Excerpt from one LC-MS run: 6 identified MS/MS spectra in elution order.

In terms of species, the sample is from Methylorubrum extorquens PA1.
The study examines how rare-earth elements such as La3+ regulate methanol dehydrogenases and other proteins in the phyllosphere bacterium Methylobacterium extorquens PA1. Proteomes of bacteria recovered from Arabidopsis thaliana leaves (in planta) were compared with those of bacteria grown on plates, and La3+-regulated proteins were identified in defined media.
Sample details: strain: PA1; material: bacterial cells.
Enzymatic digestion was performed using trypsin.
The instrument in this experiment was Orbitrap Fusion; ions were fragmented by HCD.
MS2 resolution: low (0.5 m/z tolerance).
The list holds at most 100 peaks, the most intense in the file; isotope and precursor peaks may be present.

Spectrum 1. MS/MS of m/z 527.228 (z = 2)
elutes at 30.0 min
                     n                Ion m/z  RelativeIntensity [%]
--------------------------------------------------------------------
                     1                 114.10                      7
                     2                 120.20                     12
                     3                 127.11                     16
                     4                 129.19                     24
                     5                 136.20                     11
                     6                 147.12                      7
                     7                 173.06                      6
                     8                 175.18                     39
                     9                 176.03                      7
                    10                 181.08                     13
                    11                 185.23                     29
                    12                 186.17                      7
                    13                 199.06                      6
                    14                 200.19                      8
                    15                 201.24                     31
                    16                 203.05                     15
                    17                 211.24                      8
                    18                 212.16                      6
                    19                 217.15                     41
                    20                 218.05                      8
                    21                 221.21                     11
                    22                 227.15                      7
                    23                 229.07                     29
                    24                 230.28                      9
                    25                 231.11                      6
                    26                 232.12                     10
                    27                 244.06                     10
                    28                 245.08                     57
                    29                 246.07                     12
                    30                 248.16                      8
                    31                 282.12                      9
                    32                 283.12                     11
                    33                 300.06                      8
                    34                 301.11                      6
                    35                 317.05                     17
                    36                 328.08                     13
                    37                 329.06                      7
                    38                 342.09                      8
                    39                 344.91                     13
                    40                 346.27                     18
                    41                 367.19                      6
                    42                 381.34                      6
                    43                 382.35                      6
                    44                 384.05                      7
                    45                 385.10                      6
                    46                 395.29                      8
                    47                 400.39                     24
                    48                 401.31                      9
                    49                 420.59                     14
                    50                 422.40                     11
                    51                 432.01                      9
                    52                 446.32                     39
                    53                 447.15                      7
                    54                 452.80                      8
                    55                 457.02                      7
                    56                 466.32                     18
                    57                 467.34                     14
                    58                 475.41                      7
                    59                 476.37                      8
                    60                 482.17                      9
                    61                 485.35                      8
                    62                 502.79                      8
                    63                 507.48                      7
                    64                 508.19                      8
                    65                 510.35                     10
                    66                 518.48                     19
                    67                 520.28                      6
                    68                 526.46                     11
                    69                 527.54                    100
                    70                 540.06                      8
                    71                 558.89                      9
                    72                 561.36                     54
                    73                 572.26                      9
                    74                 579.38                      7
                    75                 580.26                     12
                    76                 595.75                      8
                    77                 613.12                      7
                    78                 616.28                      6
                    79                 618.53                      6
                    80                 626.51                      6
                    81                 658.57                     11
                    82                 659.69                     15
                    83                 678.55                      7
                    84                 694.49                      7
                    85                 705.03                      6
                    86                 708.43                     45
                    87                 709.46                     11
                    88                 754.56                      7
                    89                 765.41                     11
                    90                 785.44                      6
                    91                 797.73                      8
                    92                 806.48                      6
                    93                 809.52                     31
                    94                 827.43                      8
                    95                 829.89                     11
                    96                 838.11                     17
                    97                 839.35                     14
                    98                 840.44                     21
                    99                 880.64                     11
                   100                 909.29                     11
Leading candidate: DETFDEAAR
Confidence: very strong
Ions assigned:
ion	m/z
b2	245.08
y5	561.36
y6	708.43
a2	217.15
y4	446.32
y1	175.18
y7	809.52
p-18^2	518.48
b3	346.27
imm. F	120.20
y6 13C	709.46
b2-18	227.15
y4 13C	447.15

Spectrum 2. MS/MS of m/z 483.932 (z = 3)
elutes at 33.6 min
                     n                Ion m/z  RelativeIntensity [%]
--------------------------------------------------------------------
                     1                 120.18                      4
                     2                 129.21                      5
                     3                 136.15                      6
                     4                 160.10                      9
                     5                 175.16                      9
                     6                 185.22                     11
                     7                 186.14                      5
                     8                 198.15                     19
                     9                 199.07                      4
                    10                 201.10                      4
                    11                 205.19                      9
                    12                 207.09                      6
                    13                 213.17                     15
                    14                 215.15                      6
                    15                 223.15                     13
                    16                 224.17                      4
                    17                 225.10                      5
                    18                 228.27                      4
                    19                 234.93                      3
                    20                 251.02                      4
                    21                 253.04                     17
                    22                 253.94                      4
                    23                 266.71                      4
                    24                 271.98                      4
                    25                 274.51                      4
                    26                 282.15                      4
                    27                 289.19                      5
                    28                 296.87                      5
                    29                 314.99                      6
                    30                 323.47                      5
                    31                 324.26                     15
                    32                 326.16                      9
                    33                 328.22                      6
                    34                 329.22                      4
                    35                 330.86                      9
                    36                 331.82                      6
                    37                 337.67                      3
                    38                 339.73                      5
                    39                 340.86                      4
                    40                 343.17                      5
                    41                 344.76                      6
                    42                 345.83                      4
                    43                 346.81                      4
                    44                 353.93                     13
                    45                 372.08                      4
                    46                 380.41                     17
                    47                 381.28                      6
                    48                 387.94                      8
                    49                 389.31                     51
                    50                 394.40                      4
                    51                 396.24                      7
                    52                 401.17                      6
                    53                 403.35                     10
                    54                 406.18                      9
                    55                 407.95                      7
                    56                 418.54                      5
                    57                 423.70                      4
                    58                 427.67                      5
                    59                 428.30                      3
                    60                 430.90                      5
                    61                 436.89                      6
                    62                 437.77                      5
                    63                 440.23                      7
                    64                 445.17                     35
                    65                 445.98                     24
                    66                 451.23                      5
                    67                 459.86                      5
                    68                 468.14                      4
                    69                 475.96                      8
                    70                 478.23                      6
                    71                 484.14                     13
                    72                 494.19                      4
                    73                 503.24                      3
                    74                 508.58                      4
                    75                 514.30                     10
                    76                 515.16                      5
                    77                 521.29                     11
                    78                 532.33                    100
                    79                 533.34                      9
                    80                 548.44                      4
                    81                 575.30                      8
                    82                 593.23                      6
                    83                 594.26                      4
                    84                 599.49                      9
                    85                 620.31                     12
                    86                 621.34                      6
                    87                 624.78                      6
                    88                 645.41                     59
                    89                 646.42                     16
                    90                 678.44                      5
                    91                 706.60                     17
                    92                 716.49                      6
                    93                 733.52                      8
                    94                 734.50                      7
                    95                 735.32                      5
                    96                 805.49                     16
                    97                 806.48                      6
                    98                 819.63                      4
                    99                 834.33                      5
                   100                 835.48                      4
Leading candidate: DHKPDLVLSGVNR
Confidence: very strong
Ions assigned:
ion	m/z
y5	532.33
y6	645.41
y4	445.17
b2	253.04
y6 13C	646.42
b7	805.49
y4^2	223.15
b6^2	353.93
y5-18	514.30
b7^2	403.35
y1	175.16
y5 13C	533.34
y11^2	599.49
b5-18	575.30
b5	593.23
b7 13C	806.48
y2	289.19
a2	225.10
y5-18 13C	515.16

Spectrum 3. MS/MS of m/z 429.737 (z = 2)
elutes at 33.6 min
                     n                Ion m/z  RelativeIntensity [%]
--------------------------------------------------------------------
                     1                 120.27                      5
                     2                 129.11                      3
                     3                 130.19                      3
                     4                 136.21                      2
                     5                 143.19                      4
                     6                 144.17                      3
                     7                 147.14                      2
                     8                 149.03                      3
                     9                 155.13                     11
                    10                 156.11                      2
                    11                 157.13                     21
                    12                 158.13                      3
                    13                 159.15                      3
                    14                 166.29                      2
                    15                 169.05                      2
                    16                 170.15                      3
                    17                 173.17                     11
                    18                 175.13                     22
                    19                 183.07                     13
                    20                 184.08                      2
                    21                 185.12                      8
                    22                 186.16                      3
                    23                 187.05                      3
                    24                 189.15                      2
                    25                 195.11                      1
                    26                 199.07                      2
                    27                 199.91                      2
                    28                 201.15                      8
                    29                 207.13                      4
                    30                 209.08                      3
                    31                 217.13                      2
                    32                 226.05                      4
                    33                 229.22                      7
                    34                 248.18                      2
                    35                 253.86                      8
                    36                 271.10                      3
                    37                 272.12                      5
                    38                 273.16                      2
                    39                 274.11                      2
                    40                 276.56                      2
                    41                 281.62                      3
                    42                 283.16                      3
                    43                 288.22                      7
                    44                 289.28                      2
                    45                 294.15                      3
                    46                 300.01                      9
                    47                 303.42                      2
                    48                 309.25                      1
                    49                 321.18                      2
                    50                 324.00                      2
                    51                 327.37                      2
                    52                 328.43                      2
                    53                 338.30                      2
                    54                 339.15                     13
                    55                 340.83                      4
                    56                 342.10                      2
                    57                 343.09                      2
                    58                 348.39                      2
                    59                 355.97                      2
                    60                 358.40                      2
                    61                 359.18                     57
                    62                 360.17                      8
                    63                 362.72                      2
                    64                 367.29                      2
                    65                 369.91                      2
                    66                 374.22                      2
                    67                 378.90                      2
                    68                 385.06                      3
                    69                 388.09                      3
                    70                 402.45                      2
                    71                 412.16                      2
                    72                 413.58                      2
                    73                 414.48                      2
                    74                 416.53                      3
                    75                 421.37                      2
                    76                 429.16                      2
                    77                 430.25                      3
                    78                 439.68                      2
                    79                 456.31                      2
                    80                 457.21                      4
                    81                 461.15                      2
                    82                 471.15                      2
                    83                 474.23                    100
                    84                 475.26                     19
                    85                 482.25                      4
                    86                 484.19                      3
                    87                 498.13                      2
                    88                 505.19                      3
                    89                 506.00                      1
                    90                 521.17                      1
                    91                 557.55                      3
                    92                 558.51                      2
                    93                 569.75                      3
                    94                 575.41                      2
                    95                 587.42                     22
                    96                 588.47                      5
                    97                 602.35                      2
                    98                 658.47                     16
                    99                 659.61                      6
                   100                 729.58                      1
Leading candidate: EAAIDAIR
Confidence: very strong
Ions assigned:
ion	m/z
y4	474.23
y3	359.18
y5	587.42
y1	175.13
y1-18	157.13
y4 13C	475.26
y6	658.47
b2-18	183.07
a2	173.17
b2	201.15
y3 13C	360.17
y2	288.22
y6 13C	659.61
y5 13C	588.47
b3	272.12
b5-18	482.25
y4-17	457.21
b4-18	367.29

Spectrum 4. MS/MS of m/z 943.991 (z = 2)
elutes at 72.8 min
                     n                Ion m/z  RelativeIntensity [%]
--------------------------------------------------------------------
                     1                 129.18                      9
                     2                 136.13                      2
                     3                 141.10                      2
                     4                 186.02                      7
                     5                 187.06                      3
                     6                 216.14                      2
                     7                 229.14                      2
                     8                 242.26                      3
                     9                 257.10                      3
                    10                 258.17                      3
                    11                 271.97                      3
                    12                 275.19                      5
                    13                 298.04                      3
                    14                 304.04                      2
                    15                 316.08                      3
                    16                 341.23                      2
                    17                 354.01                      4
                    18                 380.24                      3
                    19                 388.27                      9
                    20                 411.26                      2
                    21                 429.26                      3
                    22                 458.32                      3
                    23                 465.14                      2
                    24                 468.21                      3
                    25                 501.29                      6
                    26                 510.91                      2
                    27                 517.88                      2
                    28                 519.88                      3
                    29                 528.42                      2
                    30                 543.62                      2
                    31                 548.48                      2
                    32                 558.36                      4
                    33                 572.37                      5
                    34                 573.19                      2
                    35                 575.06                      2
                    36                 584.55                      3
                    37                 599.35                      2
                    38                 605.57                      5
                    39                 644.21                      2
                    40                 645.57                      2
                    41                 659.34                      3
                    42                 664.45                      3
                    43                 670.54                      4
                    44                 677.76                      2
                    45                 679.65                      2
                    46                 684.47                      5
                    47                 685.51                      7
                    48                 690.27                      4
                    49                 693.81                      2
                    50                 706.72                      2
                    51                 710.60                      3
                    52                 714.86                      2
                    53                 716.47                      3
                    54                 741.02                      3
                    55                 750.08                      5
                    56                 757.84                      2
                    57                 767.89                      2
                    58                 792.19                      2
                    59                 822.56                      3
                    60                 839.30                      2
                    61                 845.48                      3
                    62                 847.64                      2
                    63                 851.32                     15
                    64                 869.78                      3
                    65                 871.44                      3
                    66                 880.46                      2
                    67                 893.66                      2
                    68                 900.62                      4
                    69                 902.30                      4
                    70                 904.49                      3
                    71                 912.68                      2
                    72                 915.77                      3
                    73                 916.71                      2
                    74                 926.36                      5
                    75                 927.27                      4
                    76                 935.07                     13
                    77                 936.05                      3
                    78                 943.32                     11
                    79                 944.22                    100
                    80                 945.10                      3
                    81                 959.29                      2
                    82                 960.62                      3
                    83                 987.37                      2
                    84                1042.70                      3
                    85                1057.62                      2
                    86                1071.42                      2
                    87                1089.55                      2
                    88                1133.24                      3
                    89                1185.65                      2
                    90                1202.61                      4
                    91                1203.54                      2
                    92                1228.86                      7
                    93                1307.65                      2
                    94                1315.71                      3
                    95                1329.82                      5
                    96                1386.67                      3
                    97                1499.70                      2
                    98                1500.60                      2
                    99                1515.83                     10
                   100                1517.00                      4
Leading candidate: GEGKGETGEDEILALLQK
Confidence: very strong
Ions assigned:
ion	m/z
y16^2	851.32
p-18^2	935.07
y14	1515.83
y1-18	129.18
y3	388.27
y6	685.51
y11	1228.86
y4	501.29
y12	1329.82
y5	572.37
y2	275.19
b12	1202.61
b6	558.36
y14 13C	1517.00
b5	429.26
b14	1386.67
y9	1042.70
b9	845.48
b7	659.34
b10	960.62
b13	1315.71
y17^2	915.77
y15^2	822.56
b8	716.47
b15	1499.70
b5-18	411.26
b11	1089.55
b11-18	1071.42
y5 13C	573.19
b15 13C	1500.60
a3	216.14
b12 13C	1203.54

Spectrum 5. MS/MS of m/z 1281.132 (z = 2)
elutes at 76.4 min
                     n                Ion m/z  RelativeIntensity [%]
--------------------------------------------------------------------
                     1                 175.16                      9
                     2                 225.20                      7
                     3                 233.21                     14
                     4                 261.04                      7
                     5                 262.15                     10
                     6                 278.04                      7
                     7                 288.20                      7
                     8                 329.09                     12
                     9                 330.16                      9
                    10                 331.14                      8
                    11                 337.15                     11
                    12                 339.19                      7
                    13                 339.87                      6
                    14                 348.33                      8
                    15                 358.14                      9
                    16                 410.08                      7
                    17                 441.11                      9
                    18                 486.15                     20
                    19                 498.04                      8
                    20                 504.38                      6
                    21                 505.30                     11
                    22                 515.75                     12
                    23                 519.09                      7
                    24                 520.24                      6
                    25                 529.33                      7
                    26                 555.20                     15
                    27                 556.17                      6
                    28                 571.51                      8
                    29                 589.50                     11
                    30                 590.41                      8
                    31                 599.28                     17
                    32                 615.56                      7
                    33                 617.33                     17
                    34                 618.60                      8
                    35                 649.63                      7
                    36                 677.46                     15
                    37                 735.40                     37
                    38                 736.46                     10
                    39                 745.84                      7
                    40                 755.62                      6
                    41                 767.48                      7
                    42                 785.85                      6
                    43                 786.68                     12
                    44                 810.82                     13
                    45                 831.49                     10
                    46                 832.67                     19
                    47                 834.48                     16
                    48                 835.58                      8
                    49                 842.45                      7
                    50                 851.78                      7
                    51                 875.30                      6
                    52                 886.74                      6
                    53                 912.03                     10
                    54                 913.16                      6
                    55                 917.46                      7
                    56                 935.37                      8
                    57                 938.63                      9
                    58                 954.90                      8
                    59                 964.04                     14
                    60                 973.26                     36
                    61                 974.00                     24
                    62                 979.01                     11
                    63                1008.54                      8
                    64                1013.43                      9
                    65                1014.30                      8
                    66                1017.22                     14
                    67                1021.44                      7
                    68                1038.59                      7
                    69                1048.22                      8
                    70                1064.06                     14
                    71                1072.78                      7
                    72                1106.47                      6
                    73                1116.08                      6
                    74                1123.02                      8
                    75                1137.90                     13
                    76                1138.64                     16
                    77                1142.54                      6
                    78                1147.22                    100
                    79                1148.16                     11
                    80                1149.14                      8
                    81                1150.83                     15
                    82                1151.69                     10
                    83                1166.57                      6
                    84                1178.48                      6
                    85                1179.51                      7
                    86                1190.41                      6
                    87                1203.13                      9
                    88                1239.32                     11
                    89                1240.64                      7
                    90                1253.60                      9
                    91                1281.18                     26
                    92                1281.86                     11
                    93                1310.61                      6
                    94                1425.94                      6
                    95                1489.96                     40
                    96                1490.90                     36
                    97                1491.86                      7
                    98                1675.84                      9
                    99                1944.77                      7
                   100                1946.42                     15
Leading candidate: VGIPYSPATGEPIESQTVSQMVDR
Confidence: strong
Ions assigned:
ion	m/z
y13	1489.96
y6	735.40
y13 13C	1490.90
y18^2	973.26
b6-18	599.28
b6	617.33
y7	834.48
y10	1150.83
y18-18^2	964.04
a6	589.50
y6 13C	736.46
y1	175.16
y15	1675.84
y22^2	1203.13
y7 13C	835.58
y8	935.37
b11	1072.78
b8-18	767.48
y8-18	917.46
a4	339.19
b9	886.74

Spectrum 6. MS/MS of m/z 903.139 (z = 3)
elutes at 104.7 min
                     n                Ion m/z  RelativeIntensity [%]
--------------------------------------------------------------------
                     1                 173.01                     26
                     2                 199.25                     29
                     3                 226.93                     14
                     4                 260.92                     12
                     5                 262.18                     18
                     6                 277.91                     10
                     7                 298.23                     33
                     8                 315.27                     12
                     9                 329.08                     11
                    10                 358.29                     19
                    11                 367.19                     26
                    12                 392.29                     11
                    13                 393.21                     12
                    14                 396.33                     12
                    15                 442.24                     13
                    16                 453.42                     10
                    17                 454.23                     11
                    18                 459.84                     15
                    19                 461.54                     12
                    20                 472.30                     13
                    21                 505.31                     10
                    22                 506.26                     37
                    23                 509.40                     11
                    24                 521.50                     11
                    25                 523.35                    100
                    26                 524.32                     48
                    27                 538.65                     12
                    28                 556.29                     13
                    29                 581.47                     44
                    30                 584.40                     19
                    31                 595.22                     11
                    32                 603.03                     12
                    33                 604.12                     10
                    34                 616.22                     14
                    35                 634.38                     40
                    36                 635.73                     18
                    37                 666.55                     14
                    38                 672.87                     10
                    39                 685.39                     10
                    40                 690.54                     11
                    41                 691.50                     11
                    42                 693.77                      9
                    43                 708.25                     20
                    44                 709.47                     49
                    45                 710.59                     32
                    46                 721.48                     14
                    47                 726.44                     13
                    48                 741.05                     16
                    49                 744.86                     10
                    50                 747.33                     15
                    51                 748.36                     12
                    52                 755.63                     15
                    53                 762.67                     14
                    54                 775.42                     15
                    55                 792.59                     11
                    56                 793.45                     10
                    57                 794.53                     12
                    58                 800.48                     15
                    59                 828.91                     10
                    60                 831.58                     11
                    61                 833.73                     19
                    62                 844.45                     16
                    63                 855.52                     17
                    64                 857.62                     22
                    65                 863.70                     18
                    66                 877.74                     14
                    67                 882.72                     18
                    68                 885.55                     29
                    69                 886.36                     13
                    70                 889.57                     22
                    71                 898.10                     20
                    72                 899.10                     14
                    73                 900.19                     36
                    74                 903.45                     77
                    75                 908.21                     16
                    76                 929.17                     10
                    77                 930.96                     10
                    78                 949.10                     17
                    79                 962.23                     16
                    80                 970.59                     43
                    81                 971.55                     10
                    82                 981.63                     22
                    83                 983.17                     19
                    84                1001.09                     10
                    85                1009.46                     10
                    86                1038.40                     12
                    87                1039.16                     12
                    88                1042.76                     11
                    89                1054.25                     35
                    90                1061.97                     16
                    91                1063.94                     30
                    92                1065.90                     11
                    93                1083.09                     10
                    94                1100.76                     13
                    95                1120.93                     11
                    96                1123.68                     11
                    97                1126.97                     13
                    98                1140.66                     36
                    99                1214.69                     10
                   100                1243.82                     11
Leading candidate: LLDEIYPVTPDPTLGLNFGEPPGPR
Confidence: very strong
Ions assigned:
ion	m/z
y5	523.35
y7	709.47
y9	970.59
y6-18	634.38
y11	1140.66
a2	199.25
b5	584.40
b7	844.45
y14^2	726.44
b10-18 or y11-17	1123.68
y9 13C	971.55
y5-18	505.31